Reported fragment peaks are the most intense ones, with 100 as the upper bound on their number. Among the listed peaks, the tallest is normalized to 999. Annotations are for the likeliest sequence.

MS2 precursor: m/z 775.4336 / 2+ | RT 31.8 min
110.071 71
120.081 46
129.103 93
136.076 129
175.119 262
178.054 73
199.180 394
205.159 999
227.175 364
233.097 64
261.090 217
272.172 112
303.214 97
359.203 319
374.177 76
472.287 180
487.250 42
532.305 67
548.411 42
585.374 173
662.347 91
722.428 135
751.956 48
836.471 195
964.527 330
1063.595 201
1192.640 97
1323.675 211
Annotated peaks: 110.071: imm. H; 175.119: y1; 199.180: a2; 227.175: b2; 233.097: internal ME-CO; 261.090: internal ME; 272.172: y2; 359.203: y3; 374.177: internal LME; 472.287: y4; 487.250: b4; 532.305: y9++; 585.374: y5; 662.347: y11++; 722.428: y6; 836.471: y7; 964.527: y8; 1063.595: y9; 1192.640: y10; 1323.675: y11
Potential peptides:
1. ILMEVQNHIISPR: confident, 99%
Calculated mass: 1548.8446 Da | Precursor mass error: +5.2 ppm | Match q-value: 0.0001 | Neutral mass: 1548.853 Da

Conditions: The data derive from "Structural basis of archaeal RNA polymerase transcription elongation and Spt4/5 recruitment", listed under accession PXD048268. In terms of species, the sample is from Pyrococcus furiosus. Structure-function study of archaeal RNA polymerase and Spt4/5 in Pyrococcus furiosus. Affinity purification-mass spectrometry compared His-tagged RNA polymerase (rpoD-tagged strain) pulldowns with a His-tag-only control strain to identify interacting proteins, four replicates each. Recorded for this sample: material: His-tag affinity eluate from cell lysate; genotype: His-tagged rpoD (RNA polymerase subunit D); treatment: pulldown bait: His-tagged RNA polymerase; time: 12 hours growth; medium: half-strength SME with yeast extract, peptone, pyruvate; setting: 95 °C, anaerobic. Proteins were proteolysed with trypsin. The spectra were recorded on Q Exactive HF.